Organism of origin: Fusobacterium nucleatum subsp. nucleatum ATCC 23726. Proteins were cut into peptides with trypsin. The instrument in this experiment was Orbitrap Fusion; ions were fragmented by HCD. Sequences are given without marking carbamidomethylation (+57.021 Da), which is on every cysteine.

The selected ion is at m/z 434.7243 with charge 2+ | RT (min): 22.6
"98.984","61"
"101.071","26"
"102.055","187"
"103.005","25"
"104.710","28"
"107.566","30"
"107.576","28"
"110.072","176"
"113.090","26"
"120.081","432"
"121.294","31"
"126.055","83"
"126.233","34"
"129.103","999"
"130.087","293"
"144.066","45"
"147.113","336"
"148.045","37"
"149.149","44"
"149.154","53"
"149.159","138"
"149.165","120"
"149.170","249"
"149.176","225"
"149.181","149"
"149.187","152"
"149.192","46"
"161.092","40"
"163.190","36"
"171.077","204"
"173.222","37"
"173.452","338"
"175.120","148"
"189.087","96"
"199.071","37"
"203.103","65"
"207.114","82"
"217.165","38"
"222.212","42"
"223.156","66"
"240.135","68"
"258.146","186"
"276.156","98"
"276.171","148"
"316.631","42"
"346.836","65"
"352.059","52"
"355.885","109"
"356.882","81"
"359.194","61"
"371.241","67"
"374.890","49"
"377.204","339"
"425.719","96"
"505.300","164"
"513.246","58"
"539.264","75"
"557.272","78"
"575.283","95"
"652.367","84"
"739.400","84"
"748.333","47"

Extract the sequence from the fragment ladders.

The neutral mass of the precursor (m/z 434.7243, 2+) is 867.434 Da.

y series, C-terminal end first, starting from the mass of water plus a proton (19.018):
y1 147.113: +128.095 = K
y2 276.156: +129.043 = E
y3 377.204: +101.048 = T
y4 505.300: +128.096 = K
y5 652.367: +147.067 = F
y6 739.400: +87.033 = S
Last y ion to whole peptide (MH+): 129.04 = E

Peptide matched to the spectrum: ESFKTEK, computed mass 867.434 Da.

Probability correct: 99%
Peak annotations: 129.103 y1-H2O; 120.081 immonium F; 377.204 y3; 147.113 y1; 130.087 y1-NH3; 102.055 a1; 258.146 y2-H2O; 505.300 y4; 276.156 y2; 425.719 prec-H2O++; 189.087 a2; 575.283 b5-H2O; 652.367 y5; 739.400 y6; 359.194 y3-H2O; 199.071 b2-H2O